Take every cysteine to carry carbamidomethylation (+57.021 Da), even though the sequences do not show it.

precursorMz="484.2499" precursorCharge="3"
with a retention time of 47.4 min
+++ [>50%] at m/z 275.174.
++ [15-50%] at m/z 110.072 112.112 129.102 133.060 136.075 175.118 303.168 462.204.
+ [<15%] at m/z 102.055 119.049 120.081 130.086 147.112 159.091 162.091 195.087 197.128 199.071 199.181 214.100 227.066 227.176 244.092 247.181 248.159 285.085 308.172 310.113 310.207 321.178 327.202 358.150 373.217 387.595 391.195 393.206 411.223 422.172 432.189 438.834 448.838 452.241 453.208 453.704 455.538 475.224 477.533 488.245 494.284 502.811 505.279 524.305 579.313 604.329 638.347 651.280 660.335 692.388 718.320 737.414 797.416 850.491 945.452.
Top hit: DQYGHLVNIYTK [99%]
Modifications: none | Molecular formula: C66H99N17O20 | Calculated mass: 1449.7252 Da | Precursor mass error: +1.8 ppm | Explained intensity: 28% | Bond coverage: 9 of 11 | Protein: Huntingtin-interacting protein 1-related protein (Hip1r, Q9JKY5) | Species: Mus musculus | Neutral mass: 1449.728 Da
Peak annotations: {"y1": 147.112, "y2": 248.159, "y3": 411.223, "y4": 524.305, "y5": 638.347, "y6": 737.414, "y7": 850.491, "y8^2+": 494.284, "y10^2+": 604.329, "b2": 244.092, "y1-H2O": 129.102, "y1-NH3": 130.086, "y3-H2O": 393.206, "b2-NH3": 227.066, "int. GHL": 308.172, "int. LVN": 327.202, "int. YGH": 358.150, "int. NIY": 391.195, "imm H": 110.072, "imm Y": 136.075}

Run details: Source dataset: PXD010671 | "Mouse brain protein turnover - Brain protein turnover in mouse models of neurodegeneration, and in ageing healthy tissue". The sample was prepared from Mus musculus. Sample details: medium: heavy lysine (13C6-lysine) diet. The peptides come from proteins digested with trypsin. Which instrument and fragmentation? Q Exactive and HCD.